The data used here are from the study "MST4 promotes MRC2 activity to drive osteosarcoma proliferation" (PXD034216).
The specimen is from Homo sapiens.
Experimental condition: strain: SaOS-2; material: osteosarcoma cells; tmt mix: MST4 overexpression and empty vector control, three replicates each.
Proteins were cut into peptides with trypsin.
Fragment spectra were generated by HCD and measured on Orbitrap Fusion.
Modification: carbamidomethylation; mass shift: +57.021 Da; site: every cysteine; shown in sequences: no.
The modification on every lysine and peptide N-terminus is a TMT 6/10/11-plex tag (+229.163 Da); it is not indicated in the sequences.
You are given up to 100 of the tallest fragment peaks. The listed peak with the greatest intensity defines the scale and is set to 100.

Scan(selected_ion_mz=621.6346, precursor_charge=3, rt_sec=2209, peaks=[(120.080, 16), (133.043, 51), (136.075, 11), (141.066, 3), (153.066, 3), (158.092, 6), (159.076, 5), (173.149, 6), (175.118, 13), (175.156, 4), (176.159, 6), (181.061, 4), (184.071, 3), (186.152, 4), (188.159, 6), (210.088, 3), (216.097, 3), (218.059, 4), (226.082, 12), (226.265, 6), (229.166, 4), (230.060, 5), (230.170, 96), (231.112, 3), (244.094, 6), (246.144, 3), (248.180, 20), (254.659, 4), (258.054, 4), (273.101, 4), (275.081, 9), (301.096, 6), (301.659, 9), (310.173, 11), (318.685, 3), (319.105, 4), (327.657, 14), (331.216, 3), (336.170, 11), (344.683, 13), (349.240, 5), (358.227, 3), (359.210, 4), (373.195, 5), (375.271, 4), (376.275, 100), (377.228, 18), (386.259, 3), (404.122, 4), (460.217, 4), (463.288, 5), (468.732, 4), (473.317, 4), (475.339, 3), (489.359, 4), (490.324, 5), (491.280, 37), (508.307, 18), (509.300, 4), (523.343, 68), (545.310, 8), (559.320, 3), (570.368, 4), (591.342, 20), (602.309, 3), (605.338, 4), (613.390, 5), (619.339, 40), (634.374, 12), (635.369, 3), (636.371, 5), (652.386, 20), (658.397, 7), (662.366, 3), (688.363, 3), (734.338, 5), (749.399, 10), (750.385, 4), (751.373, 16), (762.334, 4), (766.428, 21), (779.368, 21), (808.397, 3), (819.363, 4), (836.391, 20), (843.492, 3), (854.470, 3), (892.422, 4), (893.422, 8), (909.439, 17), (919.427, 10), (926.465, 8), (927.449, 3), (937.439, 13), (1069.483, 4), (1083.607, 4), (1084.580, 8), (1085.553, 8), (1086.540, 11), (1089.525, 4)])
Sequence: FNQCGTCNEFK
Confidence: firm, 99%
Precursor error: -2.0 ppm; Matched intensity: 63%; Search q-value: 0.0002; Measured neutral mass: 1861.882 Da
Assigned peaks:
- F immonium, 120.080
- C(cam) immonium, 133.043
- int. GT-H2O, 141.066
- int. GT, 159.076
- int. NE-CO, 216.097
- int. CG, 218.059
- int. NE-H2O, 226.082
- cleaved tag, 230.170
- int. NE, 244.094
- int. CN, 275.081
- int. CGT-H2O, 301.096
- int. CGT, 319.105
- a(1), 349.240
- y(1), 376.275
- int. CNE, 404.122
- a(2), 463.288
- b(2), 491.280
- y(2), 523.343
- a(3), 591.342
- b(3)-NH3, 602.309
- b(3), 619.339
- y(3)-H2O, 634.374
- y(3), 652.386
- y(4)-NH3, 749.399
- a(4), 751.373
- y(4), 766.428
- b(4), 779.368
- a(5), 808.397
- b(5)-NH3, 819.363
- b(5), 836.391
- y(5)-NH3, 909.439
- b(6)-H2O, 919.427
- y(5), 926.465
- b(6), 937.439